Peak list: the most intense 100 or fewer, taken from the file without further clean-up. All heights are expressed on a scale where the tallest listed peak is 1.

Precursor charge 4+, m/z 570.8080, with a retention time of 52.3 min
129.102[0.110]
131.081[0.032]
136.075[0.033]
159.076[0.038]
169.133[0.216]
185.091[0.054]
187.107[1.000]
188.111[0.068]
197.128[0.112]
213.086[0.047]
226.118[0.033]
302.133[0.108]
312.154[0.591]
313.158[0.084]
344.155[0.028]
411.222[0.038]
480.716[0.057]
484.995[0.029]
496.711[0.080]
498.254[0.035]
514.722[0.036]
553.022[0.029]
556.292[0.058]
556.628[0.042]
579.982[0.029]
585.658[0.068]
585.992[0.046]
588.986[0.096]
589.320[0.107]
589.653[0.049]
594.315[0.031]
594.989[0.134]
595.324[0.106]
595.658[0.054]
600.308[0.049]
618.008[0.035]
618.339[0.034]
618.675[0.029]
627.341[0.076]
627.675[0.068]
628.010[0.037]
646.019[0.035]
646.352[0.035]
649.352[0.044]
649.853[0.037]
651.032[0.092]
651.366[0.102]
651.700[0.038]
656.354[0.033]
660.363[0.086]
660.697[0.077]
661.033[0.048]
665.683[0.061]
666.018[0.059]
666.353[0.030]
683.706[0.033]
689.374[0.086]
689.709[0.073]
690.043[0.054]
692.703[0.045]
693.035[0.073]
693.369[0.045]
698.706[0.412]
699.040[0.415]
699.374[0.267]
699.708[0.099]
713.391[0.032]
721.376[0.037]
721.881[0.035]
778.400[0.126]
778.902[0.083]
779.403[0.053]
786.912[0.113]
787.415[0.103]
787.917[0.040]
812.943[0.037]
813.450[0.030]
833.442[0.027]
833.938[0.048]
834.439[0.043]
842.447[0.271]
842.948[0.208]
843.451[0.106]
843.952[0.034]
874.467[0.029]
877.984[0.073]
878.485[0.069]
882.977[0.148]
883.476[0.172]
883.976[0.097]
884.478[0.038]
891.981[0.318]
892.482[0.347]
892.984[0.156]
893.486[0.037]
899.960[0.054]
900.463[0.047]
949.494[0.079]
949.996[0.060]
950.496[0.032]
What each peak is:
* 187.107 = y2 +PA
* 302.133 = y3 +D
* 498.254 = y5 +PV
* 159.076 = b2 +GT
* 344.155 = b4 +GQ
* 600.308 = b6 +KQ
* 713.391 = b7 +I
* 649.352 = b11++
* 721.376 = b13++ +GS
* 778.400 = b14++ +N
* 842.447 = b15++ +K
* 891.981 = b16++ +V
* 594.989 = b16+++
* 627.341 = b17+++ +P
* 660.363 = b18+++ +V
* 698.706 = b19+++ +D
* 833.442 = b15-H2O++
* 833.938 = b15-NH3++
* 882.977 = b16-H2O++
* 131.081 = a2
* 169.133 = internal VP-CO
* 185.091 = internal DP-CO
* 197.128 = internal VP
* 213.086 = internal DP
* 312.154 = internal PVD
* 411.222 = internal VPVD
* 188.111 = y2 isotope
* 313.158 = internal PVD isotope
* 595.324 = b16+++ isotope
* 595.658 = b16+++ 2nd isotope
* 627.675 = b17+++ isotope
* 628.010 = b17+++ 2nd isotope
* 649.853 = b11++ isotope
* 660.697 = b18+++ isotope
* 661.033 = b18+++ 2nd isotope
* 699.040 = b19+++ isotope
* 699.374 = b19+++ 2nd isotope
* 699.708 = b19+++ 3rd isotope
* 721.881 = b13++ isotope
* 778.902 = b14++ isotope
* 779.403 = b14++ 2nd isotope
* 834.439 = b15-NH3++ isotope
* 842.948 = b15++ isotope
* 843.451 = b15++ 2nd isotope
* 843.952 = b15++ 3rd isotope
* 883.476 = b16-H2O++ isotope
* 883.976 = b16-H2O++ 2nd isotope
* 884.478 = b16-H2O++ 3rd isotope
* 892.482 = b16++ isotope
* 892.984 = b16++ 2nd isotope
* 893.486 = b16++ 3rd isotope
Best hit: GTGQKQIWRIEGSNKVPVDPA (very strong)
Mods: none
Formula: C100H162N30O31
Monoisotopic mass: 2279.2022 Da
Mass error: +0.3 ppm
Share of listed intensity explained: 72%
Cleavages seen: 12 of 20
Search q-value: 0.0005
Source protein: Gelsolin (GSN, P06396)
Observed mass: 2279.203 Da

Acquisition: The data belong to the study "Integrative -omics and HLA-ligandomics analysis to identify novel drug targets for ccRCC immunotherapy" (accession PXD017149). Taxon: Homo sapiens. HLA class I (W6/32) and class II (Tü39, L243) peptide complexes immunoaffinity purified from tissue; peptides analysed by reversed-phase nanoLC-MS/MS on LTQ Orbitrap, five technical replicates per sample; Proteome Discoverer search, unspecific cleavage, 5% FDR. Sample conditions: material: tumor tissue; clinical group: clear cell renal cell carcinoma; extract: HLA class II peptides (Tü39 and L243 immunoprecipitation). Enzyme field: none; sample not digested. Fragment spectra were generated by HCD and measured on LTQ Orbitrap.